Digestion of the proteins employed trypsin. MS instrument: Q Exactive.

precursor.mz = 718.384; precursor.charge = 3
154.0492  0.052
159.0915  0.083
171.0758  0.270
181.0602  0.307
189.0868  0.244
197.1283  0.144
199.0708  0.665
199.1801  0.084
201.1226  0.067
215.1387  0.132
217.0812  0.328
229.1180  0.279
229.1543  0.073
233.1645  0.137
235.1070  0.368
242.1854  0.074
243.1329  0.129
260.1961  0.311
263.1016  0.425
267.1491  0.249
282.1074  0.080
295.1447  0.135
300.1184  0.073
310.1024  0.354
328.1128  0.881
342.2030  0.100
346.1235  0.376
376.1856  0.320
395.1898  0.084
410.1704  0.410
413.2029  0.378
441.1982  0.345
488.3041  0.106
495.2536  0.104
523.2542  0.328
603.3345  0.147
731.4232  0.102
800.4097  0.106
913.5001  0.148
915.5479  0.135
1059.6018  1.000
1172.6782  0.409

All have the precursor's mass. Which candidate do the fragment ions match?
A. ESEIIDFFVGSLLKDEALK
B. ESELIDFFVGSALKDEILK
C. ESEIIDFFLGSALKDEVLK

C, i.e. ESEIIDFFLGSALKDEVLK. Series b and y, matched ions: 4 for A, 4 for B and 9 for C.

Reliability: 99%
Annotation: y2 at 260.1961, y4 at 488.3041, y5 at 603.3345, y6 at 731.4232, y8 at 915.5479, y10 at 1059.6018, y11 at 1172.6782, b2 at 217.0812, b3 at 346.1235, y2-H2O at 242.1854, b2-H2O at 199.0708, b3-H2O at 328.1128, b4-H2O at 441.1982, a2 at 189.0868, internal ID-CO at 201.1226, internal EI-CO at 215.1387, internal ID at 229.1180, internal DF-CO at 235.1070, internal EI at 243.1329, internal DF at 263.1016, internal FF-CO at 267.1491, internal FF at 295.1447, internal IID at 342.2030, internal IDF at 376.1856, internal DFF at 410.1704, internal IDFF at 523.2542